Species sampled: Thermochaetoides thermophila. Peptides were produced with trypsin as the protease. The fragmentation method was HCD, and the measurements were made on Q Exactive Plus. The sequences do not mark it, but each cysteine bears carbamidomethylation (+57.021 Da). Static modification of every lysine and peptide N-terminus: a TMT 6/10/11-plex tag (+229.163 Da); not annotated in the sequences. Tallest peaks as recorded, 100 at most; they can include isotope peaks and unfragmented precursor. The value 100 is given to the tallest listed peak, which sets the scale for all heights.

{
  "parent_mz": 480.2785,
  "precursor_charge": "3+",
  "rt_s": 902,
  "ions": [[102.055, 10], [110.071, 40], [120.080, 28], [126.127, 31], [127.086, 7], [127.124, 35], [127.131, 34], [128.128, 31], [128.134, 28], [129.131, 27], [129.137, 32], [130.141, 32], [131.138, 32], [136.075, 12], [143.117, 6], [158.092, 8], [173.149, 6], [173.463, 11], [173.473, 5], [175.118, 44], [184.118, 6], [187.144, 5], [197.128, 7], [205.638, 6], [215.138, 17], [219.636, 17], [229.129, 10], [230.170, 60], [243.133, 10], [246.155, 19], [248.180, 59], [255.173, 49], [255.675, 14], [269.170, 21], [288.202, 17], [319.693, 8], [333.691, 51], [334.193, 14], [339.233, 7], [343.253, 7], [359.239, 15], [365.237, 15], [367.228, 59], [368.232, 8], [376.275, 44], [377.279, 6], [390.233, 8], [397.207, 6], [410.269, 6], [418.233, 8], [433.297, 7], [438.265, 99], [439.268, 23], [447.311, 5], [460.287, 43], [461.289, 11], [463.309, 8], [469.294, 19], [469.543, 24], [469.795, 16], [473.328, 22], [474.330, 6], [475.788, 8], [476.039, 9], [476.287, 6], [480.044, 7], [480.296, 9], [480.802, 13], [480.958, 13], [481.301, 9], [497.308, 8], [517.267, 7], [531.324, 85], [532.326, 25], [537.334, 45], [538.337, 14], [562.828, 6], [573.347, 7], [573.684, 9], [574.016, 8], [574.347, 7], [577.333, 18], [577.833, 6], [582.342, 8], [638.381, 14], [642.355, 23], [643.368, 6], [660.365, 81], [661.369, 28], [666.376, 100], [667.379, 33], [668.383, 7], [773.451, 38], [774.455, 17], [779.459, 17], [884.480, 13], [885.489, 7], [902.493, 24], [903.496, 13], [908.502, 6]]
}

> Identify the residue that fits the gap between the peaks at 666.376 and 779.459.
The gap equals 113.083 and corresponds to leucine or isoleucine (L/I), which has a residue mass of 113.084.

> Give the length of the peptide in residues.
Its length is 11 residues.

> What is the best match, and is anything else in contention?
  HAVELEATIAR 0.99

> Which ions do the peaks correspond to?
175.118,y1 +R
246.155,y2 +A
359.239,y3 +I
460.287,y4 +T
531.324,y5 +A
660.365,y6 +E
773.451,y7 +L
902.493,y8 +E
367.228,b1 +H
184.118,b1^2
438.265,b2 +A
219.636,b2^2
537.334,b3 +V
269.170,b3^2
666.376,b4 +E
333.691,b4^2
779.459,b5 +L
390.233,b5^2
908.502,b6 +E
158.092,y1-NH3
229.129,y2-NH3
642.355,y6-H2O
884.480,y8-H2O
339.233,a1
410.269,a2
638.381,a4
187.144,int. TI-CO
197.128,int. TI-H2O
215.138,int. TI
243.133,int. EL
102.055,Imm-E
110.071,Imm-H
230.170,whole tag
126.127,tag reporter
127.124,tag reporter
127.131,tag reporter
128.128,tag reporter
128.134,tag reporter
129.131,tag reporter
129.137,tag reporter
130.141,tag reporter
131.138,tag reporter
334.193,b4^2+i
368.232,b1+i
439.268,b2+i
461.289,y4+i
532.326,y5+i
538.337,b3+i
661.369,y6+i
667.379,b4+i
668.383,b4+2i
774.455,y7+i
885.489,y8-H2O+i
903.496,y8+i

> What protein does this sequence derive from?
5-aminolevulinate synthase, mitochondrial (CTHT_0024010, G0S542, Chaetomium thermophilum), residues 250 to 260.

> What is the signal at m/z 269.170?
The peak at m/z 269.170 belongs to b3^2, i.e. the first 3 residues (HAV), charge 2+.